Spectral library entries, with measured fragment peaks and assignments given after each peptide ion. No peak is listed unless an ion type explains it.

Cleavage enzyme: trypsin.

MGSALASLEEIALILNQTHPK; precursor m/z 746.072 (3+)
BEGIN PEAKS
185.128=89 = int AL,
189.069=224 = b2,
244.166=500 = y2,
254.149=120 = int SAL-18,
258.090=245 = b3-18,
272.161=89 = int SAL,
276.102=305 = b3,
329.128=263 = b4-18,
329.181=124 = int GSAL,
347.139=89 = b4,
381.223=217 = y3,
459.209=123 = int SLEE,
482.272=111 = y4,
610.332=98 = y5,
724.375=561 = y6,
837.461=1000 = y7,
853.473=102 = y15^2+,
950.542=914 = y8,
971.454=102 = b10-18,
989.465=212 = b10,
1063.627=588 = y9,
1134.657=876 = y10,
1247.753=332 = y11,
1505.847=133 = y13
END PEAKS
Chance of being right: 0.99